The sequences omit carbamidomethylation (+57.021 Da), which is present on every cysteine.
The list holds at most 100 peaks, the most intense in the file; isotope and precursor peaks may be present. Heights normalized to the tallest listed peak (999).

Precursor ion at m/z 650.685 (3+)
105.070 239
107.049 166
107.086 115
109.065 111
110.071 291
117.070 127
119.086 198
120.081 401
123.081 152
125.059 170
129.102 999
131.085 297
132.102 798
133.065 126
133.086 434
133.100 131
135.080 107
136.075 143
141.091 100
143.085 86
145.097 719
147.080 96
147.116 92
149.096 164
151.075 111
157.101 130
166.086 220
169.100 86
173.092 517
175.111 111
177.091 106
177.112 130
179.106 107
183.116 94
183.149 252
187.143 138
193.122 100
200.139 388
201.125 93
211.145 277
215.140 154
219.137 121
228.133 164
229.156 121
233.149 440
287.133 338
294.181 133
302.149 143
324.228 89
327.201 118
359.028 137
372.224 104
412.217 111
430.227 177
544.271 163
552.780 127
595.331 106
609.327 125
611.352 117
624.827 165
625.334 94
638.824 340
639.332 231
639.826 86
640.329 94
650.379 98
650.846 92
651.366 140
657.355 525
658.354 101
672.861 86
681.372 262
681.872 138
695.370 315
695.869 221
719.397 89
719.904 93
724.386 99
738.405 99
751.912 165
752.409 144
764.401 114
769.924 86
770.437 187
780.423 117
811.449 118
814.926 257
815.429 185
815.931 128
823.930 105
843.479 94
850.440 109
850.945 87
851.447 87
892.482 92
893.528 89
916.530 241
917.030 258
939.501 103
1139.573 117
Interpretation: TANITAGHLLM(+15.99)HLIGSATL, firm, 99%
PTMs: oxidation on M11 | Theoretical neutral mass: 1949.0404 Da | From protein: ATP synthase F(0) complex subunit a (MT-ATP6, P00846) | Species: Homo sapiens | Measured neutral mass: 1949.033 Da | Order not fixed by the main ion series: T1-A2, I4-M11
Fragment annotation: [(110.071, "imm(H)"), (132.102, "y1"), (145.097, "a2"), (173.092, "b2"), (215.140, "y2-H2O"), (233.149, "y2"), (287.133, "b3"), (430.227, "y5-H2O"), (638.824, "b12++"), (639.332, "b12++ isotope"), (695.370, "b13++"), (695.869, "b13++ isotope"), (751.912, "b14++"), (752.409, "b14++ isotope"), (780.423, "b15++"), (814.926, "b16-H2O++"), (815.429, "b16-H2O++ isotope"), (815.931, "b16-H2O++ 2nd isotope"), (823.930, "b16++"), (850.440, "b17-H2O++"), (850.945, "b17-H2O++ isotope"), (851.447, "b17-H2O++ 2nd isotope"), (1139.573, "b11")]

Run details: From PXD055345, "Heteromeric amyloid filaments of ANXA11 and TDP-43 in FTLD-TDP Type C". The sample originates from Homo sapiens. Conditions of this sample: material: prefrontal cortex, sarkosyl-insoluble filament extract; clinical group: FTLD-TDP type C; extract: sarkosyl-insoluble, chymotrypsin digest; fraction: 5. The proteins underwent chymotrypsin digestion. Mass spectrometer: Q Exactive Plus. Fragmentation method: HCD.